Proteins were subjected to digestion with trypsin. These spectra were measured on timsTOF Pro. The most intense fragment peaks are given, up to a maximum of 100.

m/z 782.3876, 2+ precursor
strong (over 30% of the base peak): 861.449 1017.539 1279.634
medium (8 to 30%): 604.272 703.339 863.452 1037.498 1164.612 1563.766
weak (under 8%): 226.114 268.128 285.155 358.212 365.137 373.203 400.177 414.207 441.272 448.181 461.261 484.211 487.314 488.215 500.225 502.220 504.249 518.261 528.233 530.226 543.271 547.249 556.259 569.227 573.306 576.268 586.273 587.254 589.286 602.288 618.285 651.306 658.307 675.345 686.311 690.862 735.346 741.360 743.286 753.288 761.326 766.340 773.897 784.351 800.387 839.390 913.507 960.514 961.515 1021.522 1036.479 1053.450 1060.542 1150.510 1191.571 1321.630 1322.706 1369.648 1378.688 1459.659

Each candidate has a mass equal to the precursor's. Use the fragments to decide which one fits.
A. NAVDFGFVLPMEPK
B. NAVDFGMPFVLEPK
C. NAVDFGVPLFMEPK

C: NAVDFGVPLFMEPK. How many b and y ions match? 13 for A, 11 for B and 17 for C.

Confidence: 99%
Assigned peaks: 373.203 y3; 504.249 y4; 651.306 y5; 861.449 y7; 960.514 y8; 1017.539 y9; 1164.612 y10; 1279.634 y11; 1378.688 y12; 285.155 b3; 400.177 b4; 547.249 b5; 604.272 b6; 703.339 b7; 800.387 b8; 1060.542 b10; 1191.571 b11; 268.128 b3-NH3; 530.226 b5-NH3; 586.273 b6-H2O; 587.254 b6-NH3; 686.311 b7-NH3; 675.345 a7; 773.897 prec-NH3^2+; 358.212 internal PLF